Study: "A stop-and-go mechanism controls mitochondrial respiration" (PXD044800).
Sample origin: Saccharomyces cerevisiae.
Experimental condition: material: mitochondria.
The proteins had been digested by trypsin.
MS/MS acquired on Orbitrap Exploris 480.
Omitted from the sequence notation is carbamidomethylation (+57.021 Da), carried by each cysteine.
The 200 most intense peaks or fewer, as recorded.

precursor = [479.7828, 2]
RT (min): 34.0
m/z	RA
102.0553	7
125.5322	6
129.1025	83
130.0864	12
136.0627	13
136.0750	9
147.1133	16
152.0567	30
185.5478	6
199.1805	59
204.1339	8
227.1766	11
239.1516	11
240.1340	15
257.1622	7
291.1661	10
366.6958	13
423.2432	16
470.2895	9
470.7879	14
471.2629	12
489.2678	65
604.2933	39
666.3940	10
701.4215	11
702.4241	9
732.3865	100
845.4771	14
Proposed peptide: LIKDPTSGK [99%]
Mods: none | Formula: C42H75N11O14 | Calculated monoisotopic mass: 957.5495 Da | Precursor error: +1.6 ppm | Cleavages seen: 7 of 8 | Organism: Saccharomyces cerevisiae | Measured neutral mass: 957.551 Da | Order not shown by the fragments: P5-T6
Peak annotations: 147.11 y1, 204.13 y2, 291.17 y3, 489.27 y5, 604.29 y6, 732.39 y7, 366.70 y7 2+, 845.48 y8, 423.24 y8 2+, 227.18 b2, 470.29 b4, 129.10 y1-H2O, 130.09 y1-NH3, 199.18 a2, 471.26 precursor-NH3 2+